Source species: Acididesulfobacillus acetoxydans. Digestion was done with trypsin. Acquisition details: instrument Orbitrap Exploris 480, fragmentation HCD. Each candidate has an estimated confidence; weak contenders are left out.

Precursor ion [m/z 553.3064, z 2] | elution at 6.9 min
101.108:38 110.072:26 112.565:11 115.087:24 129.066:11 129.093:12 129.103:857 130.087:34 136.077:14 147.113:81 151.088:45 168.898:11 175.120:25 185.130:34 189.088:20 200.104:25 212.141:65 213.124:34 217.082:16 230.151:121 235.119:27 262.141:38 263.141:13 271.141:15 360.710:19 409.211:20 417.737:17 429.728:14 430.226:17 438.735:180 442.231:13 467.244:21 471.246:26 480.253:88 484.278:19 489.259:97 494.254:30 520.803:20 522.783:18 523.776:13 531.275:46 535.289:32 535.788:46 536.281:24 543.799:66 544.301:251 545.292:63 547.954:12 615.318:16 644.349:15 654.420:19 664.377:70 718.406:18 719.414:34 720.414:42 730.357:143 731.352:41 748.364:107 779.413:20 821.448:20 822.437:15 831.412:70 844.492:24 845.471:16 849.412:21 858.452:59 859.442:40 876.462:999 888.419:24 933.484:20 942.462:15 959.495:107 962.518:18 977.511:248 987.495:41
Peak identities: y1 +K = 147.11; y2 +D = 262.14; y3 +F = 409.21; y5 +RV = 664.38; y6 +D = 779.41; y7 +P = 876.46; y7++ = 438.74; y8 +T = 977.51; y8++ = 489.26; b2 +KT = 230.15; b4 +PD = 442.23; b8 = 959.50; b8++ = 480.25; y1-H2O = 129.10; y1-NH3 = 130.09; y7-H2O = 858.45; y7-NH3 = 859.44; y7-H2O++ = 429.73; b2-H2O = 212.14; b2-NH3 = 213.12; b8-H2O++ = 471.25; a1 = 101.11; precursor-H2O++ = 544.30; int PDRVFD = 730.36
Plausible peptides:
#1 KTPDRVFDK (prob. 0.99)
Molecular formula: C49H80N14O15 | Error: +5.0 ppm | Backbone bonds with an ion: 7 of 8 | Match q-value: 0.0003 | Residues the ladder does not order: R5-V6